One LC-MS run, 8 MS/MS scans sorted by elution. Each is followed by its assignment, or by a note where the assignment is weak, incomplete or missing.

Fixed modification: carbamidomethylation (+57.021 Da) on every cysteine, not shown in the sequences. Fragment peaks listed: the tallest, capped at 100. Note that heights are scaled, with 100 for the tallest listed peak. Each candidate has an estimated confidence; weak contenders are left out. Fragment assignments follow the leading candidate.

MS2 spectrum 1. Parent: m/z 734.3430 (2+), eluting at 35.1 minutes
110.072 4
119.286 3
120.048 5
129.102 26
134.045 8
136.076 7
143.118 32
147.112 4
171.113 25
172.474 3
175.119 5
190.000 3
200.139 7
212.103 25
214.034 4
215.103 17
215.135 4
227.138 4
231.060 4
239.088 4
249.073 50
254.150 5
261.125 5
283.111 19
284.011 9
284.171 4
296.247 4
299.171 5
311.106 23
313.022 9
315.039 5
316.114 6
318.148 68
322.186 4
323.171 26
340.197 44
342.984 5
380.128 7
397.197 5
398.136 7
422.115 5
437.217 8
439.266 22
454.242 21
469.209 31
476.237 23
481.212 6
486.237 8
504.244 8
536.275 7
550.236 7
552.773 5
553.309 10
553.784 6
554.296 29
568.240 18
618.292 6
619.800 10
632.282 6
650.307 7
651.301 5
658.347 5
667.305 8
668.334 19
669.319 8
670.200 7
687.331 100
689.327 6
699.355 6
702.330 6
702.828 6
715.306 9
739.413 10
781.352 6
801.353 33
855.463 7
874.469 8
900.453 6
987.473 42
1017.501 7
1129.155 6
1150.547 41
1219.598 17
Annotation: y1 +D at 134.05, y2 +D at 249.07, y4 +KV at 476.24, y6 +PN at 687.33, y8 +VN at 900.45, y9 +S at 987.47, y10 +Y at 1150.55, b2 +GL at 171.11, b3 +M(+15.99) at 318.15, b4 +Y at 481.21, b5 +S at 568.24, b6 +V at 667.31, b7 +N at 781.35, b11 at 1219.60, y2-H2O at 231.06, y6-H2O at 669.32, b3-CH4SO at 254.15, b5-CH4SO at 504.24, b5-H2O at 550.24, a2 at 143.12, int(NP) at 212.10, int(VD) at 215.10, int(LM(+15.99)) at 261.13, int(M(+15.99)Y-CO) at 283.11, int(M(+15.99)Y) at 311.11, int(PNK) at 340.20, int(M(+15.99)YS-H2O) at 380.13, int(M(+15.99)YS) at 398.14, int(PNKV) at 439.27, int(NPNK) at 454.24, int(PNKVD) at 554.30, Y immonium at 136.08
First choice: GLM(+15.99)YSVNPNKVDD
Reliability: 99%

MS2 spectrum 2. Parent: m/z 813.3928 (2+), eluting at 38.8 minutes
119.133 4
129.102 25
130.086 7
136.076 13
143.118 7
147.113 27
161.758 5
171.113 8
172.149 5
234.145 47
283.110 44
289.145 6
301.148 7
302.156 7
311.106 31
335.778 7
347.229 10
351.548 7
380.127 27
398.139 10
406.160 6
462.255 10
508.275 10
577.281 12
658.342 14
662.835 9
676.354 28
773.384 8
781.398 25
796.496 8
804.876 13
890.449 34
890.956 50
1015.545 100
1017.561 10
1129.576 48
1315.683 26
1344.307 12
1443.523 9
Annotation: y1 +K at 147.11, y2 +S at 234.15, y3 +L at 347.23, y4 +D at 462.26, y5 +D at 577.28, y6 +V at 676.35, y9 +PNK at 1015.55, y9^2 at 508.28, y10 +N at 1129.58, y12 +SV at 1315.68, y12^2 at 658.34, b2 +M(+15.99)Y at 311.11, b3 +S at 398.14, y1-H2O at 129.10, y1-NH3 at 130.09, b3-H2O at 380.13, a2 at 283.11, prec-CH4SO^2 at 781.40, prec-NH3^2 at 804.88, int(SVN) at 301.15, Y immonium at 136.08
First choice: M(+15.99)YSVNPNKVDDLSK
Reliability: 99%

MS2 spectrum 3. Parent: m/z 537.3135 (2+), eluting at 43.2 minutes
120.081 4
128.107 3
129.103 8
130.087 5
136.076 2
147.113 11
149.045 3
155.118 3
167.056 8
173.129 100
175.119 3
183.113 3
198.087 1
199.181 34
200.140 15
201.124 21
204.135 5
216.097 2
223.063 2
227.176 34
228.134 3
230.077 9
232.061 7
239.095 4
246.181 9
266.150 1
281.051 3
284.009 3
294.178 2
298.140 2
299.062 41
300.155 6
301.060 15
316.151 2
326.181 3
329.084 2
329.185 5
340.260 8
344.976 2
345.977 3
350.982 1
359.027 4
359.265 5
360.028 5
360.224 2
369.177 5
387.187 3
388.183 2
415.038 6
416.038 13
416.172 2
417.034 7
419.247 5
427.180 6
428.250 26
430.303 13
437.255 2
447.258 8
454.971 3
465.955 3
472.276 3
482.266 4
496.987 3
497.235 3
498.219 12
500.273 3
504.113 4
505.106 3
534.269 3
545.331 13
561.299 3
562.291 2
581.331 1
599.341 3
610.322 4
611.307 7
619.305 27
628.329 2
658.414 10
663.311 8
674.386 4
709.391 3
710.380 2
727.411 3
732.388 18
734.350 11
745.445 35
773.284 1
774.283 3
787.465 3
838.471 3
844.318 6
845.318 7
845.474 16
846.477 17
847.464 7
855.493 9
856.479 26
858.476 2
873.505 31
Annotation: y1 +K at 147.11, y2 +V at 246.18, y3 +L at 359.27, y4 +A at 430.30, y5 +D at 545.33, y6 +L at 658.41, y7 +S at 745.45, y8 +Q at 873.51, y8^2 at 437.26, b2 +SI at 201.12, b3 +Q at 329.19, y1-H2O at 129.10, y1-NH3 at 130.09, y8-H2O at 855.49, y8-NH3 at 856.48, y8-H2O^2 at 428.25, b2-H2O at 183.11, a2 at 173.13, int(SLD-H2O) at 298.14, int(LDA) at 300.16, int(SLD) at 316.15, int(SLDA) at 387.19
First choice: SIQSLDALVK
Reliability: 99%

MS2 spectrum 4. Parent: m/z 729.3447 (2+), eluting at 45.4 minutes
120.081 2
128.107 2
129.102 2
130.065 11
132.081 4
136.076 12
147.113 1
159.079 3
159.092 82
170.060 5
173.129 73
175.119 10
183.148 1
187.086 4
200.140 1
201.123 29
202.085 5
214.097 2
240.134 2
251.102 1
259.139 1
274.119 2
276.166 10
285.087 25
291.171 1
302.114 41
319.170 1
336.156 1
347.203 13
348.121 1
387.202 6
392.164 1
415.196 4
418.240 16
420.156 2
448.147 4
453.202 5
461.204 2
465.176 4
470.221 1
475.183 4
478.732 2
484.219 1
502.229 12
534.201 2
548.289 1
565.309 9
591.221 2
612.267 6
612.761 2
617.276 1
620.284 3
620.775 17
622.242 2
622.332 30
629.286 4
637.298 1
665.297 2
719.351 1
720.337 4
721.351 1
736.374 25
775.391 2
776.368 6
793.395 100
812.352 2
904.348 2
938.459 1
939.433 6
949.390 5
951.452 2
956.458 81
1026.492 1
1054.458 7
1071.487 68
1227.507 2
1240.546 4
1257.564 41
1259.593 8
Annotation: y1 +R at 175.12, y2 +T at 276.17, y3 +A at 347.20, y4 +A at 418.24, y5 +F at 565.31, y6 +G at 622.33, y7 +N at 736.37, y8 +G at 793.40, y9 +Y at 956.46, y9^2 at 478.73, y10 +D at 1071.49, y11 +W at 1257.56, y11^2 at 629.29, b2 +SI at 201.12, b3 +W at 387.20, b4 +D at 502.23, b5 +Y at 665.30, y2-NH3 at 259.14, y7-NH3 at 719.35, y8-H2O at 775.39, y8-NH3 at 776.37, y9-NH3 at 939.43, y9-NH3^2 at 470.22, y10-NH3 at 1054.46, y11-NH3 at 1240.55, y11-H2O^2 at 620.28, y11-NH3^2 at 620.78, b4-H2O at 484.22, a2 at 173.13, a5 at 637.30, prec-H2O^2 at 720.34, int(WD-CO) at 274.12, int(WD) at 302.11, int(IWD) at 415.20, int(WDY) at 465.18, F immonium at 120.08, Y immonium at 136.08, W immonium at 159.09
First choice: SIWDYGNGFAATR
Reliability: 99%

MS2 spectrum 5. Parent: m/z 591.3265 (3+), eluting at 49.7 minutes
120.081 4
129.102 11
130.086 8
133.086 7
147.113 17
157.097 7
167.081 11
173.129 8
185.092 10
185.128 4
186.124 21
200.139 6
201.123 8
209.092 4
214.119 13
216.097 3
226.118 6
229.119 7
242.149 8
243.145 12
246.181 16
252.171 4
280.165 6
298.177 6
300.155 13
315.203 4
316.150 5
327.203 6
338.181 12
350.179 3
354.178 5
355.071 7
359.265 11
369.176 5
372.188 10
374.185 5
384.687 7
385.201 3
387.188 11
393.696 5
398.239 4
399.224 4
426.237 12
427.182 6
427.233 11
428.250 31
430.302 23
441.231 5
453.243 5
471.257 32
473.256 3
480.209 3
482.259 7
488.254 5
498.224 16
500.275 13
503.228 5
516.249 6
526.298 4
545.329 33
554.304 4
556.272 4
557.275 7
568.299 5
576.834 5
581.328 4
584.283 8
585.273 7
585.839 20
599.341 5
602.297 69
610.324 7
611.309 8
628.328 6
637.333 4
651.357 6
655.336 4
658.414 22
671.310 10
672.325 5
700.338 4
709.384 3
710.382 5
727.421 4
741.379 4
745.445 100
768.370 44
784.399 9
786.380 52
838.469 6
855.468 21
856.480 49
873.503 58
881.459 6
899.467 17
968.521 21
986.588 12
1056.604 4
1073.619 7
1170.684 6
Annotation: y1 +K at 147.11, y2 +V at 246.18, y3 +L at 359.27, y4 +A at 430.30, y5 +D at 545.33, y6 +L at 658.41, y7 +S at 745.45, y8 +Q at 873.50, y9 +I at 986.59, y10 +S at 1073.62, y11 +P at 1170.68, y11^2 at 585.84, y12^2 +M at 651.36, b2 +NK at 243.15, b3 +E at 372.19, b4 +V at 471.26, b5 +M at 602.30, b6^2 +P at 350.18, b7 +S at 786.38, b7^2 at 393.70, b8 +I at 899.47, y1-H2O at 129.10, y1-NH3 at 130.09, y8-NH3 at 856.48, y8-H2O^2 at 428.25, y11-H2O^2 at 576.83, b2-NH3 at 226.12, b3-H2O at 354.18, b4-H2O at 453.24, b5-H2O at 584.28, b5-NH3 at 585.27, b7-H2O at 768.37, b7-H2O^2 at 384.69, b8-H2O at 881.46, b8-H2O^2 at 441.23, int(PS-CO) at 157.10, int(PS-H2O) at 167.08, int(SI-CO) at 173.13, int(PS) at 185.09, int(AL) at 185.13, int(SI) at 201.12, int(QS) at 216.10, int(EV) at 229.12, int(IQ) at 242.15, int(PSI-H2O) at 280.17, int(PSI) at 298.18, int(LDA) at 300.16, int(SLD) at 316.15, int(SLDA) at 387.19, int(DALV) at 399.22, int(PSIQ) at 426.24, int(KEVM) at 488.25
First choice: NKEVMPSIQSLDALVK
Reliability: 99%

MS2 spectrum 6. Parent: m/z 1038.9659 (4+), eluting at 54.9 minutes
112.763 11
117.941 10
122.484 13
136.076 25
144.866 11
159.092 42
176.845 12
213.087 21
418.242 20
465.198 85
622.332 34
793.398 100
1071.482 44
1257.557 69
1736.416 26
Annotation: y4 at 418.24, y6 +GF at 622.33, y8 +GN at 793.40, y10 +DY at 1071.48, y11 +W at 1257.56, Y immonium at 136.08, W immonium at 159.09
First choice: QSVSVNNEHNVANVDNNNGWDSWNSIWDYGNGFAATR with an M+1 precursor
Reliability: 45%
Other candidates: QSVSVNNEHNVANVDNNN(+0.98)GWDSWNSIWDYGNGFAATR - 5%

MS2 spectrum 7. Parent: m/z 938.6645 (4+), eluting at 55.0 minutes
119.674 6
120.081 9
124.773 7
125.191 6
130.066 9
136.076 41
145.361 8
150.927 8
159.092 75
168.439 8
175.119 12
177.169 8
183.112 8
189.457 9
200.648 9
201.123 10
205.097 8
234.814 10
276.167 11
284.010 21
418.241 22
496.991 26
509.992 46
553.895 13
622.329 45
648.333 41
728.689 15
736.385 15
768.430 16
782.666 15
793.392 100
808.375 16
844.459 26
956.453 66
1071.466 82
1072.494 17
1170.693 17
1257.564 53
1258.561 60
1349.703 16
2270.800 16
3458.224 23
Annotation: y1 +R at 175.12, y2 +T at 276.17, y4 +AA at 418.24, y6 +GF at 622.33, y7 +N at 736.39, y8 +G at 793.39, y9 +Y at 956.45, y11 +WD at 1257.56, int(SI-H2O) at 183.11, int(SI) at 201.12, int(GF) at 205.10, F immonium at 120.08, Y immonium at 136.08, W immonium at 159.09, y11 13C at 1258.56
First choice: VNNEHNVANVDNNNGWDSWNSIWDYGNGFAATR with an M+1 precursor
Reliability: 50%
Other candidates: VNNEHNVANVDNNN(+0.98)GWDSWNSIWDYGNGFAATR - 15%; VN(+0.98)NEHNVANVDNNNGWDSWNSIWDYGNGFAATR - 5%

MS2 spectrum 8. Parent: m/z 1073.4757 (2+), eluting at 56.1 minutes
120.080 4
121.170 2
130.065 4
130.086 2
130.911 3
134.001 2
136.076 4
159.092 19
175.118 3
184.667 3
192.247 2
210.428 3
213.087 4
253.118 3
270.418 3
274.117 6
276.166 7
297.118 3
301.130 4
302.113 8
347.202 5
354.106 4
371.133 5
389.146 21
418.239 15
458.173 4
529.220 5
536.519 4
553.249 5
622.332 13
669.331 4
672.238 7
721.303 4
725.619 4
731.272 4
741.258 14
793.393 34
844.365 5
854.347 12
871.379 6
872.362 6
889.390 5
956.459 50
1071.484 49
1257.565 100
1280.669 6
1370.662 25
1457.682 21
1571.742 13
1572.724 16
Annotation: y1 +R at 175.12, y2 +T at 276.17, y3 +A at 347.20, y4 +A at 418.24, y6 +GF at 622.33, y8 +GN at 793.39, y9 +Y at 956.46, y10 +D at 1071.48, y11 +W at 1257.57, y12 +I at 1370.66, y13 +S at 1457.68, y14 +N at 1571.74, b2 +WD at 302.11, b3 +S at 389.15, b7 at 889.39, b3-H2O at 371.13, b5-NH3 at 672.24, b7-H2O at 871.38, b7-NH3 at 872.36, a2 at 274.12, int(WN) at 301.13, F immonium at 120.08, Y immonium at 136.08, W immonium at 159.09
First choice: WDSWNSIWDYGNGFAATR
Reliability: 99%

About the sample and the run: Species of origin: Homo sapiens. Fragmentation mode: HCD.